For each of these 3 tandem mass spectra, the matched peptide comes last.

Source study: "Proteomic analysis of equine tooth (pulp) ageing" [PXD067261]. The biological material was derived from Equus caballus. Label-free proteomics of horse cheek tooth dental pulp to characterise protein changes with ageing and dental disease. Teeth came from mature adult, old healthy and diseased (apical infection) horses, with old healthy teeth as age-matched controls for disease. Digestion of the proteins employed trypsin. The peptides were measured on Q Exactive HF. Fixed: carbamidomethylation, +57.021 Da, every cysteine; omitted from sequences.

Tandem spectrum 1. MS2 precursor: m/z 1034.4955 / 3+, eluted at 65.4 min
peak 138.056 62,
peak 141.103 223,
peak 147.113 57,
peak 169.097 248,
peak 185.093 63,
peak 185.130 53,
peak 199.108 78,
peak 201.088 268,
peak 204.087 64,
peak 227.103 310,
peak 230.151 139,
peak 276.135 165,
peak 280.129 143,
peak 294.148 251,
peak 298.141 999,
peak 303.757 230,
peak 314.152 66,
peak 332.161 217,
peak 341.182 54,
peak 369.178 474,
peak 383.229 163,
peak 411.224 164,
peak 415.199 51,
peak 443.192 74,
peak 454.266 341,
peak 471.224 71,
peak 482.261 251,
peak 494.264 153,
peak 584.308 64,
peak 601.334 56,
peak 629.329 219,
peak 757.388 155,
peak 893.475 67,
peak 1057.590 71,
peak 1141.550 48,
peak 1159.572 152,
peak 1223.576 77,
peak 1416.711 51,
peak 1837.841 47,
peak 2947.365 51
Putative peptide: APEALFQPSFLGM(ox)ESSGIHETTFNSIM(ox)K (probable)
Modifications: oxidation on M13 and oxidation on M27
Elemental formula: C137H209N33O45S2
Observed mass: 3100.465 Da
Peak labels: 147.113: y1, 294.148: y2, 494.264: y4, 1223.576: y10, 169.097: b2, 298.141: b3, 369.178: b4, 482.261: b5, 629.329: b6, 757.388: b7, 230.151: y2-CH4SO, 893.475: y8-CH4SO, 1159.572: y10-CH4SO, 1416.711: y13-CH4SO, 280.129: b3-H2O, 141.103: a2, 341.182: a4, 454.266: a5, 601.334: a6, 185.093: PS internal, 185.130: AL internal, 199.108: PE-CO internal, 201.088: EA internal, 227.103: PE internal, 276.135: FQ internal, 314.152: PSF-H2O internal, 332.161: PSF internal, 411.224: PEAL internal

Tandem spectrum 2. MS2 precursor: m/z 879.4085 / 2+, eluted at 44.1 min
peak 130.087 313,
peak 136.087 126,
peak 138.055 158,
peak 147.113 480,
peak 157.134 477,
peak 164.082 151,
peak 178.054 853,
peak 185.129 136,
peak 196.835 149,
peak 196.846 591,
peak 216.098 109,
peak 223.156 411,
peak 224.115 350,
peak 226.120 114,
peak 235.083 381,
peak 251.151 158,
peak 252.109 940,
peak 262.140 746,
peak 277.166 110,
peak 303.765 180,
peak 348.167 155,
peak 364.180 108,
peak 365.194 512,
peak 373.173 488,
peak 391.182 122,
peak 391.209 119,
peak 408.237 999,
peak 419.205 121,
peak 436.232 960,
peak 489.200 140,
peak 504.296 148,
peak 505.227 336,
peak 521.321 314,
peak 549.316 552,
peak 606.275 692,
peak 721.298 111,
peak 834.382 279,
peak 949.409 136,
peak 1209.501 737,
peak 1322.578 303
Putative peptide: AINHIMEDLDTNEDK (confident)
Modifications: none
Elemental formula: C72H116N20O29S
Observed mass: 1756.802 Da
Peak labels: 147.113: y1, 262.140: y2, 391.182: y3, 505.227: y4, 606.275: y5, 721.298: y6, 834.382: y7, 949.409: y8, 1209.501: y10, 1322.578: y11, 185.129: b2, 436.232: b4, 549.316: b5, 130.087: y1-NH3, 373.173: y3-H2O, 419.205: b4-NH3, 157.134: a2, 408.237: a4, 521.321: a5, 216.098: TN internal, 223.156: HI-CO internal, 224.115: NH-CO internal, 251.151: HI internal, 252.109: NH internal, 365.194: INH internal, 489.200: IMED internal

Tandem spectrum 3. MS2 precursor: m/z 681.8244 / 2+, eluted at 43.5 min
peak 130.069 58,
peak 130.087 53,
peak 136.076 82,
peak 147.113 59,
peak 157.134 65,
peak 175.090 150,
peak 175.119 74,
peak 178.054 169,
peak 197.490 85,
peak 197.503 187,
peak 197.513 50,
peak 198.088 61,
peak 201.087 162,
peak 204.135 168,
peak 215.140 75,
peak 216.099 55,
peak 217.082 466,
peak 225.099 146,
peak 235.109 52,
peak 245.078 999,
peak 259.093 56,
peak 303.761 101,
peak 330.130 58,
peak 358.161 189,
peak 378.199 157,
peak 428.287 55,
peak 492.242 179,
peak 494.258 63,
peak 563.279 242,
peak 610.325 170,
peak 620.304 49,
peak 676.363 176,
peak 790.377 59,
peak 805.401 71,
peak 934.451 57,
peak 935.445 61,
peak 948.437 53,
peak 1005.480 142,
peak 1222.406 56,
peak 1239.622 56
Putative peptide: DELAEEIANSSGK (confident)
Modifications: none
Elemental formula: C55H91N15O25
Observed mass: 1361.634 Da
Peak labels: 147.113: y1, 204.135: y2, 378.199: y4, 492.242: y5, 563.279: y6, 676.363: y7, 805.401: y8, 934.451: y9, 1005.480: y10, 245.078: b2, 358.161: b3, 130.087: y1-NH3, 217.082: a2, 201.087: AE internal, 259.093: EE internal, 330.130: AEE internal